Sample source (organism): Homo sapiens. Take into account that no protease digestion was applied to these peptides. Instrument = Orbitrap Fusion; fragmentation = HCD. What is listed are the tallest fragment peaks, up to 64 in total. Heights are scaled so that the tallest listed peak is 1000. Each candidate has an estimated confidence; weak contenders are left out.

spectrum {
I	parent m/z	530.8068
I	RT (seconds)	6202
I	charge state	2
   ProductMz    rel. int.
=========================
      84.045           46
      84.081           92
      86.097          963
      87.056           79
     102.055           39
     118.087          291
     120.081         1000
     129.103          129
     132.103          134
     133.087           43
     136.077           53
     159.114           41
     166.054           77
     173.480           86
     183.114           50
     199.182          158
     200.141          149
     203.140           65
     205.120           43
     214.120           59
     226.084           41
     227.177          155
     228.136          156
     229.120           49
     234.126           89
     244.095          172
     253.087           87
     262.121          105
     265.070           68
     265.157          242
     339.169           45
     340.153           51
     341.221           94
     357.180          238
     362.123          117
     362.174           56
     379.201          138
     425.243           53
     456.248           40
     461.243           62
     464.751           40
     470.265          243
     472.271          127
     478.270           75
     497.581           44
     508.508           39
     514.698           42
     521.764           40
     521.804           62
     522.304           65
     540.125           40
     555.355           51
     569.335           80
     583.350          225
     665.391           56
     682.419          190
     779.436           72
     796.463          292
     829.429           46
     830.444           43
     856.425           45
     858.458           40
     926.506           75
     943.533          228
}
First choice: ILNEIVNFV
Confidence: 99%
Theoretical neutral mass: 1059.5964 Da
Intensity explained: 76%
Bond coverage: 7 of 8
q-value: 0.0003
Protein: Importin-5 (IPO5, O00410)
Species: Homo sapiens
Order not shown by the fragments: none
Assignments: 84.045 = imm(E-18), 86.097 = imm(L/I), 87.056 = imm(N), 102.055 = imm(E), 118.087 = y1, 120.081 = imm(F), 199.182 = a2, 200.141 = internal LN-28, 214.120 = internal VN, 226.084 = internal NE-18, 227.177 = b2, 228.136 = internal LN, 234.126 = internal NF-28, 244.095 = internal NE, 262.121 = internal NF, 265.157 = y2, 339.169 = internal LNE-18, 341.221 = b3, 357.180 = internal LNE, 362.174 = y3-17, 379.201 = y3, 456.248 = internal NEIV, 461.243 = y4-17, 470.265 = b4, 478.270 = y4, 521.804 = precursor-18(2+), 522.304 = precursor-18(2+)+i, 555.355 = a5, 583.350 = b5, 665.391 = b6-17, 682.419 = b6, 779.436 = b7-17, 796.463 = b7, 926.506 = b8-17, 943.533 = b8